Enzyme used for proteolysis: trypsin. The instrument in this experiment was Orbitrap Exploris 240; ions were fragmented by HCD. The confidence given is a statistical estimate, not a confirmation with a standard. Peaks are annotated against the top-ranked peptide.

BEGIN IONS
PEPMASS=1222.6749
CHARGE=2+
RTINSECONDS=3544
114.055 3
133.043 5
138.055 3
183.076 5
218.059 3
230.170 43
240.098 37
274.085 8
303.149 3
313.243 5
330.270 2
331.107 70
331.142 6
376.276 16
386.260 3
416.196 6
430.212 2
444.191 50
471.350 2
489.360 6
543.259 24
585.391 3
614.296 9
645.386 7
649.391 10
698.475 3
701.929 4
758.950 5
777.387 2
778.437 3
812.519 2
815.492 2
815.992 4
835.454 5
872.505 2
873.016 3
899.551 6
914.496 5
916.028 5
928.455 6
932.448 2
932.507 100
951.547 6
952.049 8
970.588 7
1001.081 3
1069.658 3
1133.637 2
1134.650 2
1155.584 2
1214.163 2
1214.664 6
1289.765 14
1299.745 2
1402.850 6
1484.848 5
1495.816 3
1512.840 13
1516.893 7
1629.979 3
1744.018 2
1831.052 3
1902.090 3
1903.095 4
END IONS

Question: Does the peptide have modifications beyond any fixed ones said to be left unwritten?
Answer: Yes. Reportable: acetylation on the N-terminus, carbamidomethylation on C2, a TMT 6/10/11-plex tag on K12, carbamidomethylation on C16 and a TMT 6/10/11-plex tag on K18.

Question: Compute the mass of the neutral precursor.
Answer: It comes to 2443.335 Da, via (m/z − 1.00728) × 2.

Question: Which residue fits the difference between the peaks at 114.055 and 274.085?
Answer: For a gap of 160.030, the match is cysteine (C) with carbamidomethylation, with residue mass 160.031.

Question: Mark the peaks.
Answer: y1 +K(tmt) (376.276); y2 +L (489.360); y3 +C(cam) (649.391); y4 +E (778.437); y5 +G (835.454); y6 +P (932.507); y7 +K(tmt) (1289.765); y8 +L (1402.850); y9 +N (1516.893); y9^2+ (758.950); y10 +L (1629.979); y10^2+ (815.492); y11 +N (1744.018); y11^2+ (872.505); y12 +S (1831.052); y12^2+ (916.028); y13 +A (1902.090); y13^2+ (951.547); y14^2+ +V (1001.081); b1 +(ac)-A (114.055); b2 +C(cam) (274.085); b3 +G (331.107); b4 +L (444.191); b5 +V (543.259); b6 +A (614.296); b9 +SNL (928.455); b11 +NL (1155.584); b12 +K(tmt) (1512.840); y2-H2O (471.350); y6-H2O (914.496); b12-NH3 (1495.816); a4 (416.196); a12 (1484.848); parent-NH3^2+ (1214.163); int(C(cam)G) (218.059); int(C(cam)GL) (331.142); int(C(cam)GLV) (430.212); int(NLK(tmt)) (585.391); int(LNLK(tmt)) (698.475); C(cam) immonium (133.043); tag ion (230.170); y10^2+ isotope (815.992); y13^2+ isotope (952.049); parent-NH3^2+ isotope (1214.664); y13 isotope (1903.095)

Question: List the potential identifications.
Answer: (ac)-AC(cam)GLVASNLNLK(tmt)PGEC(cam)LK(tmt), 0.99

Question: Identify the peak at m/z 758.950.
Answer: Ion: y9^2+. m/z: 758.950. Corresponds to the last 9 residues (NLKPGECLK), charge 2+.

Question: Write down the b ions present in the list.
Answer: b1, b2, b3, b4, b5, b6, b9, b11 and b12.

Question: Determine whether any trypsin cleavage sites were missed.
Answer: The peptide contains none.